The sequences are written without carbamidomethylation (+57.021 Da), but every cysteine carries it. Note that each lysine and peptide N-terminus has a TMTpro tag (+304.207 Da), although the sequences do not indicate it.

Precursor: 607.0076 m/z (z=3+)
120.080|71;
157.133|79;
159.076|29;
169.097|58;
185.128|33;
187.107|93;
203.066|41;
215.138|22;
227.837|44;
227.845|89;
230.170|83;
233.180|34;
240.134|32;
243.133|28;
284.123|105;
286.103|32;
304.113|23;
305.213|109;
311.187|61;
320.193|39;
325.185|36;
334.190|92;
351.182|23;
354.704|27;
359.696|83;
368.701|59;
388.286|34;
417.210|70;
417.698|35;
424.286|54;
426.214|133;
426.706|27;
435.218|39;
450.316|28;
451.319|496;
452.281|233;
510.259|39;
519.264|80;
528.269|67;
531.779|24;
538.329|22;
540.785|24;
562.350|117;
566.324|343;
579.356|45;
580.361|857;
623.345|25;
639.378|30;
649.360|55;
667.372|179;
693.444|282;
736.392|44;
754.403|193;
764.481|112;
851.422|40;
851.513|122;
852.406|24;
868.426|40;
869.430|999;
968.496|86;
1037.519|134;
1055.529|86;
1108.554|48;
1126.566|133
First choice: FNTSDVSAIEK
Conf.: 99%
Modified residues: only the fixed ones | Elemental formula: C68[13C]14H133N15[15N]4O26 | Monoisotopic mass: 1818.0020 Da | Bonds covered: 10 of 10 | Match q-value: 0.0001 | Protein match: Hexokinase-1 (HK1, P19367) | Measured neutral mass: 1818.001 Da
What each peak is: 120.080 (imm F) | 157.133 (int. AI-CO) | 159.076 (int. SA) | 169.097 (int. VS-H2O) | 185.128 (int. AI) | 187.107 (int. VS) | 203.066 (int. SD) | 215.138 (int. IE-CO) | 243.133 (int. IE) | 286.103 (int. TSD-H2O) | 304.113 (int. TSD) | 305.213 (tag ion) | 424.286 (a1+) | 451.319 (y1+) | 452.281 (b1+) | 538.329 (a2+) | 562.350 (y2-H2O+) | 566.324 (b2+) | 580.361 (y2+) | 639.378 (a3+) | 649.360 (b3-H2O+) | 667.372 (b3+) | 693.444 (y3+) | 736.392 (b4-H2O+) | 754.403 (b4+) | 764.481 (y4+) | 851.422 (b5-H2O+) | 851.513 (y5+) | 852.406 (b5-NH3+) | 869.430 (b5+) | 968.496 (b6+) | 1037.519 (b7-H2O+) | 1055.529 (b7+) | 1108.554 (b8-H2O+) | 1126.566 (b8+)

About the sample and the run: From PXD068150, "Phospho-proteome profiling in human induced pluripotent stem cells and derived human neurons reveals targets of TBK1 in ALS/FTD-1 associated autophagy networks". The biological source of the sample is Homo sapiens. Conditions of this sample: method: TMTpro 18-plex, Orbitrap HCD MS2. Digestion enzyme: trypsin. The peptide ions were fragmented by HCD.